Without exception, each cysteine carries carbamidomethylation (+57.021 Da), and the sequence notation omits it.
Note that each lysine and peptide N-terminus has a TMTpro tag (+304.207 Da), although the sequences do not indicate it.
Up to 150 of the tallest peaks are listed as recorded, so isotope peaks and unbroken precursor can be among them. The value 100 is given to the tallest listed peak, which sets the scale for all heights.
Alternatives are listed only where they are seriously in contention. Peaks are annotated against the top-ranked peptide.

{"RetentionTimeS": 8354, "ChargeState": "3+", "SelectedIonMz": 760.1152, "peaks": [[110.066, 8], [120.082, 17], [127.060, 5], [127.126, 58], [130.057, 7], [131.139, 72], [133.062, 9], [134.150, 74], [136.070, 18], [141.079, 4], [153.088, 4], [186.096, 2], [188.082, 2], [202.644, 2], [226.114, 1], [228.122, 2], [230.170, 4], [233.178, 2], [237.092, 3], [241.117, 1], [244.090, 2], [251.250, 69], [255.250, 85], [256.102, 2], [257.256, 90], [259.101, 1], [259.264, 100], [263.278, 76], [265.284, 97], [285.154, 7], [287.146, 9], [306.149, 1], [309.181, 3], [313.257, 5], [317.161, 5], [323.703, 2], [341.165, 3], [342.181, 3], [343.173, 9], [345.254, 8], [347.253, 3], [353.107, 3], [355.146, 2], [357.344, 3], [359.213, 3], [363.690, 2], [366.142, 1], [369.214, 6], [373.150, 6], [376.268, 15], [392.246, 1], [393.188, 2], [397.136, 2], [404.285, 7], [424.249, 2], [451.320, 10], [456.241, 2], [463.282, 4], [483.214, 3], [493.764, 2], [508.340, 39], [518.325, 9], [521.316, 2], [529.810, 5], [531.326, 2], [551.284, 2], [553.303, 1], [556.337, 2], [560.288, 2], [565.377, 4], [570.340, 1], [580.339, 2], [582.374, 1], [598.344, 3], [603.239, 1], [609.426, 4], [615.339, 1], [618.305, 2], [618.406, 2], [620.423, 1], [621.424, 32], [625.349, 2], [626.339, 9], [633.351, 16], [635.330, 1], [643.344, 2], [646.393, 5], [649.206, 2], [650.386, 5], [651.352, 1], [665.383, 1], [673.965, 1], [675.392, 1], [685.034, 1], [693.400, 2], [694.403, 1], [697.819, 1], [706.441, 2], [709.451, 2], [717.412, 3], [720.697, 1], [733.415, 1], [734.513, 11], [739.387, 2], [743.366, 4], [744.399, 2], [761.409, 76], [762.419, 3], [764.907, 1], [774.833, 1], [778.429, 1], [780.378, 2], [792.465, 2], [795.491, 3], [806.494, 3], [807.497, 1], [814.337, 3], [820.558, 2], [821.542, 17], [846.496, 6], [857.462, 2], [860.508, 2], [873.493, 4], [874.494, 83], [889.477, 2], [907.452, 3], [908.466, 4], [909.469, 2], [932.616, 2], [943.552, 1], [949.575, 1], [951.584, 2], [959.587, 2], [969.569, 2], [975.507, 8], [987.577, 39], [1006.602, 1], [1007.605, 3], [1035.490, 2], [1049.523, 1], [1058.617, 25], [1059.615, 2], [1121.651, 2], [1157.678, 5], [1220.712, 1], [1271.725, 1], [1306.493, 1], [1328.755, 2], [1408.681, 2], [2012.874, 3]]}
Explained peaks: 451.320: y1, 508.340: y2, 621.424: y3, 734.513: y4, 821.542: y5, 1007.605: y7, 1121.651: y8, 1220.712: y9, 404.285: b1, 518.325: b2, 633.351: b3, 874.494: b5, 987.577: b6, 1058.617: b7, 1157.678: b8, 1271.725: b9, 1328.755: b10, 615.339: b3-H2O, 857.462: b5-NH3, 969.569: b6-H2O, 846.496: a5, 959.587: a6, 285.154: internal AVN, 127.126: reporter ion, 131.139: reporter ion, 134.150: reporter ion, 1059.615: b7 iso1
Interpretation: VNDQLIAVNGESLLGK
Match probability: 99%
PTMs: only the fixed ones

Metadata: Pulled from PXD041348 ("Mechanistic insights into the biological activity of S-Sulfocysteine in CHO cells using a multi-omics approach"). Species sampled: Cricetulus griseus. Experimental condition: run type: fraction series; strain: CHO-K1 GS; material: cells; extract: tryptic peptides, high pH reversed-phase fraction; fraction: fraction 3. The proteins underwent trypsin digestion. Run on timsTOF Pro.